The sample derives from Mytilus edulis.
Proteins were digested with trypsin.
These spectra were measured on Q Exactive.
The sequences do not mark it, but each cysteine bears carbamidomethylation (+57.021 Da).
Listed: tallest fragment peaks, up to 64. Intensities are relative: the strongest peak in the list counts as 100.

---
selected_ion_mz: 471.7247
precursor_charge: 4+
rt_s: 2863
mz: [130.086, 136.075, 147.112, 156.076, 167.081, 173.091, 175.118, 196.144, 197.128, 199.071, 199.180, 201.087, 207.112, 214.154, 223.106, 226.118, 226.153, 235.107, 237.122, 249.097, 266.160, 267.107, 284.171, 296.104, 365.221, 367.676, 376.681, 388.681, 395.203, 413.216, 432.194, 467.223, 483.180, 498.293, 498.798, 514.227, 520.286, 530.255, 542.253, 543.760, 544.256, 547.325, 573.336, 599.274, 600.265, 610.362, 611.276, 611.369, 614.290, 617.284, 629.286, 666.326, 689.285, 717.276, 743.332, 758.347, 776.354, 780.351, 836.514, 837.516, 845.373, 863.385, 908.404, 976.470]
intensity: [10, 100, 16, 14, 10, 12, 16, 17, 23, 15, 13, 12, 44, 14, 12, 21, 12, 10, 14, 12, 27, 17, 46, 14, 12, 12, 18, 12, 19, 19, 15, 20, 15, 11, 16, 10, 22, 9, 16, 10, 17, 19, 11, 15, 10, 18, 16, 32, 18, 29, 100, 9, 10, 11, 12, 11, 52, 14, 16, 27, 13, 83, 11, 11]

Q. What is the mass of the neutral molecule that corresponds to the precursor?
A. Multiplying (m/z − 1.00728) by 4 gives a neutral mass of 1882.870 Da.

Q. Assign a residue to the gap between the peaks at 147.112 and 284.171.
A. The spacing comes out at 137.059. That corresponds to histidine (H), residue mass 137.059.

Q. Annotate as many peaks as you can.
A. y1 +K 147.112, y2 +H 284.171, y3 +E 413.216, y3++ 207.112, y4 +E 542.253, y5 +S 629.286, y6 +F 776.354, y6++ 388.681, y7 +S 863.385, y7++ 432.194, y8 +I 976.470, y13+++ 514.227, b5 530.255, b6 +S 617.284, b7 +Y 780.351, b8 +Q 908.404, y1-NH3 130.086, y2-H2O 266.160, y3-H2O 395.203, y5-H2O 611.276, y6-H2O 758.347, y7-H2O 845.373, y9-H2O++ 543.760, y9-NH3++ 544.256, b2-NH3 199.071, b6-H2O 599.274, b6-NH3 600.265, p-H2O++++ 467.223, int. SF 235.107, int. EH-H2O 249.097, int. EH 267.107, int. SEEH 483.180, immonium Y 136.075

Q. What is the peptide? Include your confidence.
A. TNKADSYQISFSEEHK
Reliability: 0.99

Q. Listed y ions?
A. y1, y2, y3, y4, y5, y6, y7, y8 and y13.

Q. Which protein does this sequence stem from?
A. Translocon-associated protein subunit delta (MEDL_66178, A0A8S3VLV0), residues 72 to 87.